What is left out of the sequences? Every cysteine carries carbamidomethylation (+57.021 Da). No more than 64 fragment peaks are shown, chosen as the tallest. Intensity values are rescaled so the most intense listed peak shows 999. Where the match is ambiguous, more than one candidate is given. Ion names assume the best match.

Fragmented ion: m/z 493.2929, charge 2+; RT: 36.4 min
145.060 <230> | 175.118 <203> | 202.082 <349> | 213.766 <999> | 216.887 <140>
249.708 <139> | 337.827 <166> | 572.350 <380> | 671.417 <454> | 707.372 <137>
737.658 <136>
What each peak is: 175.12 [y1 +R], 572.35 [y5], 671.42 [y6 +V], 145.06 [b2 +SG], 202.08 [b3 +G]
Matches: {"SGGIVAVNLR": "99%"}
PTMs: none | Monoisotopic mass: 984.5716 Da | Explained intensity: 48% | Bond coverage: 5 of 9 | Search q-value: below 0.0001 | Protein match: DNA gyrase subunit A (gyrA, P9WG47) | Protein positions: 645-654 | Protein's organism: Mycobacterium tuberculosis | Observed mass: 984.571 Da | Residues whose order the peaks leave open: S1-G2, A6-L9

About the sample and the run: organism=Mycobacterium tuberculosis. Conditions of this sample: material: cells; medium: Middlebrook 7H9 with OADC; extract: whole-cell lysate, in-gel trypsin digest. The peptides result from digestion with trypsin. Which instrument? Q Exactive.